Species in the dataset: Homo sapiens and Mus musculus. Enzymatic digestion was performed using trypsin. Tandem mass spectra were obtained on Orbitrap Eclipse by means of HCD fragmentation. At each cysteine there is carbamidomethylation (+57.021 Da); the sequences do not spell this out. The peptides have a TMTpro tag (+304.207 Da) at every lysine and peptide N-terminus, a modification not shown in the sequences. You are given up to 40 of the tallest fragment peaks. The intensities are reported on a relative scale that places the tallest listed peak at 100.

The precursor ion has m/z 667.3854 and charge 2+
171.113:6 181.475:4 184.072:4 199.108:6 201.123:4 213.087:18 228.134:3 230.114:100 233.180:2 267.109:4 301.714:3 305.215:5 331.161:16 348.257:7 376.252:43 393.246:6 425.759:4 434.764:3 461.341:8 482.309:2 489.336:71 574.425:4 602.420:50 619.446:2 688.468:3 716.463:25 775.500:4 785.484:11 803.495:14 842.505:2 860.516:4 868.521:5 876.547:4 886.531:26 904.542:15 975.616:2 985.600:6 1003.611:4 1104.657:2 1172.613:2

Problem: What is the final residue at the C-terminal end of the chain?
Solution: N = asparagine.

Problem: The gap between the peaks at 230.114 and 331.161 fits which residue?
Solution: Between the peaks lies a gap of 101.047, matching threonine (T), for which the residue mass is 101.048.

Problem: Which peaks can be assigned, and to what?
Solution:
ion	m/z
y2	230.114
b2	489.336
b3	602.420
b1	376.252
b6-H2O	886.531
b4	716.463
y2-NH3	213.087
y3	331.161
b6	904.542
b5	803.495
b5-H2O	785.484
a2	461.341
a1	348.257
internal TP	199.108
b7-H2O	985.600
internal TP-CO	171.113
whole tag	305.215
internal TV	201.123
a6	876.547
b7	1003.611
a5	775.500
a3	574.425
internal IN	228.134
a4	688.468
a7	975.616
b8	1104.657

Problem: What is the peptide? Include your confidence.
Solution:
- AIINSTVTPN (99%)

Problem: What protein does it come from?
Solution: Homer protein homolog 3 (HOMER3, Q9NSC5, Homo sapiens), residues 58 to 67 (other genes whose proteins hold it: 1).

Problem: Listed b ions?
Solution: b1, b2, b3, b4, b5, b6, b7 and b8.